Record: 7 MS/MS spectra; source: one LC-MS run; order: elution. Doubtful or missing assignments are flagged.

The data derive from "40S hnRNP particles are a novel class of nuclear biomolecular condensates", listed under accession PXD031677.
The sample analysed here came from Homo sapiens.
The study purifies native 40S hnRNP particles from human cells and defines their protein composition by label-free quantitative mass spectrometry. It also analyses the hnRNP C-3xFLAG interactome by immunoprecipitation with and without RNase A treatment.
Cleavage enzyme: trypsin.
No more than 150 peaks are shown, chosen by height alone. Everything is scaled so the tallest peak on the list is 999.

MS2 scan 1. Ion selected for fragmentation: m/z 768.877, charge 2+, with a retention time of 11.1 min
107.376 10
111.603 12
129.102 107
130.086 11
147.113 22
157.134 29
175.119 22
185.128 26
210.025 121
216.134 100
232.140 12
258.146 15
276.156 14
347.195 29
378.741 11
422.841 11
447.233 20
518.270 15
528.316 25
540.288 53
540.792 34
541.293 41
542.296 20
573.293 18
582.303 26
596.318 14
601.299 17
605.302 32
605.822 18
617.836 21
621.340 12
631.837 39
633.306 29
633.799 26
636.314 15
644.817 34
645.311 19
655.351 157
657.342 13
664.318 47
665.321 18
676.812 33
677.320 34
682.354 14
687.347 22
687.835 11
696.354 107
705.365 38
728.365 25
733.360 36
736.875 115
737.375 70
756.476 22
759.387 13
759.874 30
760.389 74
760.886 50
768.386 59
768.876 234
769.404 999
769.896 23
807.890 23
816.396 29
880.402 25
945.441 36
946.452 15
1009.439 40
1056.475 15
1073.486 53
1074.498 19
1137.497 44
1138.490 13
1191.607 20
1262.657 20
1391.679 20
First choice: ALSKQEM[Oxidation]QSAGSQR - high, 99%
Bond coverage: 10 of 13 | Measured neutral mass: 1535.739 Da
Fragment assignments:
y1	175.119
y4	447.233
y5	518.270
y6	605.302
y7	733.360
y8	880.402
y9	1009.439
y10	1137.497
y11++	633.306
y12++	676.812
b2	185.128
b5	528.316
y8-CH4SO	816.396
y9-CH4SO	945.441
y11-CH4SO++	601.299
y12-CH4SO++	644.817
b10-NH3	1073.486
a2	157.134
precursor-CH4SO++	736.875
precursor-H2O++	759.874
precursor++	768.876
precursor-CH4SO++ isotope	737.375
y9-CH4SO isotope	946.452
b10-NH3 isotope	1074.498

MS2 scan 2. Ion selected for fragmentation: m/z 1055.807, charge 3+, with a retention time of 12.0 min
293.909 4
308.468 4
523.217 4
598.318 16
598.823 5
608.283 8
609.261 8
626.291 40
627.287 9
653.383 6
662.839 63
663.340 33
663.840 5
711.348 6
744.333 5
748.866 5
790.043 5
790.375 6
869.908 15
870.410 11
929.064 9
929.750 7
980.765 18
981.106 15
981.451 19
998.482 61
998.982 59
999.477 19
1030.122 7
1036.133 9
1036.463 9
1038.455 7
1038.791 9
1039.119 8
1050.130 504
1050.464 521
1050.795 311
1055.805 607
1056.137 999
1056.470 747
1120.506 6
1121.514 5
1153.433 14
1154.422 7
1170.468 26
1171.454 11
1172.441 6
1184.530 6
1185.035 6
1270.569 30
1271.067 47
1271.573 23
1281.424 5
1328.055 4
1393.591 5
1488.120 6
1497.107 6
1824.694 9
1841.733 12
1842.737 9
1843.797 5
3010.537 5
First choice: QPREDGNEEDKENQGDETQGQQPPQRR - fairly high, 90%
Bond coverage: 8 of 26 | Measured neutral mass: 3164.399 Da
Fragment assignments:
y5	653.383
y10++	598.318
y11++	662.839
y13++	748.866
y15++	869.908
y17++	998.482
y19++	1120.506
y22++	1270.569
b5	626.291
b10	1170.468
b16	1841.733
y12-H2O++	711.348
b5-H2O	608.283
b5-NH3	609.261
b10-NH3	1153.433
precursor-NH3+++	1050.130
precursor+++	1055.805
y10++ isotope	598.823
y11++ isotope	663.340
y11++ 2nd isotope	663.840
y15++ isotope	870.410
y17++ isotope	998.982
y17++ 2nd isotope	999.477
precursor-NH3+++ isotope	1050.464
precursor-NH3+++ 2nd isotope	1050.795
precursor+++ isotope	1056.137
precursor+++ 2nd isotope	1056.470
y22++ isotope	1271.067
y22++ 2nd isotope	1271.573
b16 isotope	1842.737

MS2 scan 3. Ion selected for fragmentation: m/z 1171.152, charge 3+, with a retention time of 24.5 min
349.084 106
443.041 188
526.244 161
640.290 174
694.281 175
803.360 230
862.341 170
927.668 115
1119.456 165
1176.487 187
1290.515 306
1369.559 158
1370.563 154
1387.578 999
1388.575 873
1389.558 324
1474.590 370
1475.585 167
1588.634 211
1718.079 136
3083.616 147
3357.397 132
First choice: ISSLSFTLEEEEEGGEEEEEAAMYEEEMER - low, 60%
Measured neutral mass: 3510.434 Da
Fragment assignments:
y11	1387.578
y11++	694.281
y11-H2O	1369.559
y11-H2O isotope	1370.563
y11 isotope	1388.575

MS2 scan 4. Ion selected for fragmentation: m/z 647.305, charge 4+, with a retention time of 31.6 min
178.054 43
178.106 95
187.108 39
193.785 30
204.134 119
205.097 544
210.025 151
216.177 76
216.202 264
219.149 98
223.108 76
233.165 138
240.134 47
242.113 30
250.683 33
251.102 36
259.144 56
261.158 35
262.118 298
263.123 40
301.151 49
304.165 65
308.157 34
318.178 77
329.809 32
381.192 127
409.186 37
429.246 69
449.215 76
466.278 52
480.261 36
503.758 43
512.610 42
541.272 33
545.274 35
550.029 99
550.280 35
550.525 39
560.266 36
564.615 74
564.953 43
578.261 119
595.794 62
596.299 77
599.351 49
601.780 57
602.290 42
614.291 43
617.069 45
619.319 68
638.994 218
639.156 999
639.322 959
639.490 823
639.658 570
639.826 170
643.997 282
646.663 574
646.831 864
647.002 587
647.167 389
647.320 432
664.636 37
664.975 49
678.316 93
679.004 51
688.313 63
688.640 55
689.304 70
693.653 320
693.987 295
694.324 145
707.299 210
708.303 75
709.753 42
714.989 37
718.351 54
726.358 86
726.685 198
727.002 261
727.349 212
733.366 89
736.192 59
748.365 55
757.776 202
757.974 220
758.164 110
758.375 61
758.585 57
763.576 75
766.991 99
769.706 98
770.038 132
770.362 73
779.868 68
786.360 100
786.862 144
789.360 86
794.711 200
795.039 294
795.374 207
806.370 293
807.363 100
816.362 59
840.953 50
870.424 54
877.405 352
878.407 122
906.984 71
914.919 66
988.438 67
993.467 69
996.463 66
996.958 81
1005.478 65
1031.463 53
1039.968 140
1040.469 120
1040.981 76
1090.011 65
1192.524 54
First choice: GFGFVSYEKHEDANKAVEEMNGK - high, 99%
Bond coverage: 16 of 22 | Measured neutral mass: 2585.191 Da
Fragment assignments:
y2	204.134
y3	318.178
y4	449.215
y5	578.261
y6	707.299
y7	806.370
y8	877.405
y10++	560.266
y11++	595.794
y14++	786.360
y16++	914.919
y17++	996.463
y17+++	664.636
y18++	1039.968
y18+++	693.653
y19+++	726.685
y21+++	794.711
b2	205.097
b3	262.118
b4	409.186
y2-NH3	187.108
y3-NH3	301.151
y6-H2O	689.304
y18-NH3++	1031.463
a4	381.192
int(GFV)	304.165
b3 isotope	263.123
y11++ isotope	596.299
y17+++ isotope	664.975
y18+++ isotope	693.987
y18+++ 2nd isotope	694.324
y6 isotope	708.303
y14++ isotope	786.862
y21+++ isotope	795.039
y21+++ 2nd isotope	795.374
y8 isotope	878.407
y17++ isotope	996.958
y18++ isotope	1040.469

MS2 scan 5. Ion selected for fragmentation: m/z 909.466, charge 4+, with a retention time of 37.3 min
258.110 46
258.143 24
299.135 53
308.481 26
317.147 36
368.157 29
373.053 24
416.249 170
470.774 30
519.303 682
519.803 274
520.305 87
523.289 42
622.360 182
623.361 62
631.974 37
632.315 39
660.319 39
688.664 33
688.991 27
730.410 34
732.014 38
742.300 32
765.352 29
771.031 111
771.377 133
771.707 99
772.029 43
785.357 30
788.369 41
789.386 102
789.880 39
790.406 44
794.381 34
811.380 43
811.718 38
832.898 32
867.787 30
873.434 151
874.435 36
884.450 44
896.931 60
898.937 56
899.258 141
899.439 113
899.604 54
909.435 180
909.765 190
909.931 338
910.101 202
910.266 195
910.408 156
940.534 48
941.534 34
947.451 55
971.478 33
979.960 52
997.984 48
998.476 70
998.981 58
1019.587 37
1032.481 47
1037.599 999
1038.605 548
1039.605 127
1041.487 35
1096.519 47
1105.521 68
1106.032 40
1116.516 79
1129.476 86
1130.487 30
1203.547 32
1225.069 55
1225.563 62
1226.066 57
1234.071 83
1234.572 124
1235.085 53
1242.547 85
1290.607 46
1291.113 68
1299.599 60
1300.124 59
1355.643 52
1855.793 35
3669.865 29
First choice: VQEGKDSAHLMNGPISQTTSQTSSIPPLSQVPATK - fairly high, 90%
Bond coverage: 12 of 34 | Measured neutral mass: 3633.835 Da
Fragment assignments:
y4	416.249
y7	730.410
y9	940.534
y9++	470.774
y10	1037.599
y10++	519.303
b15++	789.386
b16++	832.898
b17++	896.931
b18++	947.451
b18+++	631.974
b19++	997.984
b20++	1041.487
b21++	1105.521
b22+++	771.031
b25++	1299.599
y10-H2O	1019.587
b20-H2O++	1032.481
b21-H2O++	1096.519
b24-H2O++	1234.071
b25-H2O++	1290.607
y10++ isotope	519.803
y10++ 2nd isotope	520.305
b15++ isotope	789.880
y9 isotope	941.534
y10 isotope	1038.605
y10 2nd isotope	1039.605
b21++ isotope	1106.032
b24-H2O++ isotope	1234.572
b25-H2O++ isotope	1291.113

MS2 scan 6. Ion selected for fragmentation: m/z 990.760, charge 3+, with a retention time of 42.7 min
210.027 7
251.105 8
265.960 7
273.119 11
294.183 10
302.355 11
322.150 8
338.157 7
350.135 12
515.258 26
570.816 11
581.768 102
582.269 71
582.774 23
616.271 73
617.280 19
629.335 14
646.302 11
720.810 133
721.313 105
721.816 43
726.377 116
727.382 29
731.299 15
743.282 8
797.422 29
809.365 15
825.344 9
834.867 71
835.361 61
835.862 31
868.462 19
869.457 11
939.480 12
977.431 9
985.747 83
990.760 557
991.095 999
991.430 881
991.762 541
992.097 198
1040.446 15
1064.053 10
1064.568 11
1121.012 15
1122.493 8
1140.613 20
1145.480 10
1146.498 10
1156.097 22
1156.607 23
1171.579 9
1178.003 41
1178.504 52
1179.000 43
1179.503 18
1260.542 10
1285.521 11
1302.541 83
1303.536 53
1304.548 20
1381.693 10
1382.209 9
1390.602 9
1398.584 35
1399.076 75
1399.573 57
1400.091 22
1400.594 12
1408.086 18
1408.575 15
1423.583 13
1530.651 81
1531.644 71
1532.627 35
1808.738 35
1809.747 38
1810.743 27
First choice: RSAAEMYGSSFDLDYDFQRDYYDR - fairly high, 90%
Bond coverage: 10 of 23 | Measured neutral mass: 2969.258 Da
Fragment assignments:
y4	616.271
y5	731.299
y8++	581.768
y10++	720.810
y12++	834.867
b5	515.258
b6	646.302
b7	809.365
b10	1040.446
b12	1302.541
b14	1530.651
b16	1808.738
b20++	1178.003
b23++	1398.584
y2-NH3	273.119
y10-NH3	1423.583
y23-NH3++	1399.076
b12-NH3	1285.521
precursor+++	990.760
int(SFD)	350.135
y8++ isotope	582.269
y8++ 2nd isotope	582.774
y4 isotope	617.280
y10++ isotope	721.313
y10++ 2nd isotope	721.816
y12++ isotope	835.361
y12++ 2nd isotope	835.862
precursor+++ isotope	991.095
precursor+++ 2nd isotope	991.430
precursor+++ 3rd isotope	991.762
b20++ isotope	1178.504
b20++ 2nd isotope	1179.000
b20++ 3rd isotope	1179.503
b12 isotope	1303.536
b12 2nd isotope	1304.548
y23-NH3++ isotope	1399.573
b14 isotope	1531.644
b16 isotope	1809.747
b16 2nd isotope	1810.743

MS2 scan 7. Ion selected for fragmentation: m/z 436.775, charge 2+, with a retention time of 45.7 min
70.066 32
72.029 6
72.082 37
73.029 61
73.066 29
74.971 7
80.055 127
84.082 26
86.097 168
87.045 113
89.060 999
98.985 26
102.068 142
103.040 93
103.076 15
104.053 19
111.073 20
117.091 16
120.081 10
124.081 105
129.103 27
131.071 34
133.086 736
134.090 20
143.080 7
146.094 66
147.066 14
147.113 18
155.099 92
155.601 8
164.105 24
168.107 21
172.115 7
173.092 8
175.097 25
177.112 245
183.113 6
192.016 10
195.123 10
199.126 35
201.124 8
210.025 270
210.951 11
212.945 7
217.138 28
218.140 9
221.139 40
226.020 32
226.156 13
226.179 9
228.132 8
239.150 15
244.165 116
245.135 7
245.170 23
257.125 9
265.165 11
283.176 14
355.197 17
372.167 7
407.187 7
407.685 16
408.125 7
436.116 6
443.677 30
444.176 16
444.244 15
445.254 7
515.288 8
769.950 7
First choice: KPRSRTK - medium, 70%
Measured neutral mass: 871.535 Da
Fragment assignments:
y1	147.113
b2	226.156
y1-H2O	129.103
Imm-P	70.066
Imm-K-NH3	84.082